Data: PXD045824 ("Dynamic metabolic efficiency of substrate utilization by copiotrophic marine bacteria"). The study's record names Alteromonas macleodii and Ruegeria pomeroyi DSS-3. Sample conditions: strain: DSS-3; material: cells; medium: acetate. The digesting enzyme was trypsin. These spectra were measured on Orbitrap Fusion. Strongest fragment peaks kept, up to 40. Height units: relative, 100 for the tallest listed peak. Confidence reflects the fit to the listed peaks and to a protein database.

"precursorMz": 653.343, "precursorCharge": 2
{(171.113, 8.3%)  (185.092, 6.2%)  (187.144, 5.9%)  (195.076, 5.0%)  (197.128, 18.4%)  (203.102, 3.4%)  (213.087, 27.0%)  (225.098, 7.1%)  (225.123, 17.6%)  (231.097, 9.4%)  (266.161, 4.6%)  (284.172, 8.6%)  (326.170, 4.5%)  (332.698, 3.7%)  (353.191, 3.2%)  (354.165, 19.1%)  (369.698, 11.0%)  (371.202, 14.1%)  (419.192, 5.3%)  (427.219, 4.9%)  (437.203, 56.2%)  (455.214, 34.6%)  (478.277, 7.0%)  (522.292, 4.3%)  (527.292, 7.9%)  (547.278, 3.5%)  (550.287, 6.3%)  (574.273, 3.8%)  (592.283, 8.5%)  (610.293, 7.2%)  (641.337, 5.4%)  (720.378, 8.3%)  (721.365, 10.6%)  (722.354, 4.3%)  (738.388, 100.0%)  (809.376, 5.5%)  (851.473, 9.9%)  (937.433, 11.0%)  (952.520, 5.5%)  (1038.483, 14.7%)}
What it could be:
1. (pyro)-QIETLPNGVSHK (99%)
PTMs: cyclisation to pyroglutamate on the N-terminus
Chemical formula: C57H92N16O19
Monoisotopic mass: 1304.6725 Da
Cleavages seen: 8 of 11
Ions assigned:
mz,ion
284.172,y2 +HK
371.202,y3 +S
527.292,y5 +GV
641.337,y6 +N
738.388,y7 +P
369.698,y7 2+
851.473,y8 +L
952.520,y9 +T
225.123,b2 +(pyro)-QI
354.165,b3 +E
455.214,b4 +T
266.161,y2-H2O
353.191,y3-H2O
720.378,y7-H2O
721.365,y7-NH3
437.203,b4-H2O
550.287,b5-H2O
197.128,a2
326.170,a3
427.219,a4
203.102,int. ET-CO
213.087,int. ET-H2O
225.098,int. SH
231.097,int. ET
592.283,int. PNGVSH
Probable second peptide in the scan: VAVTGASEDGVFR (2+), giving b2 171.113, y4 478.277, y7 809.376, y9 937.433, y10 1038.483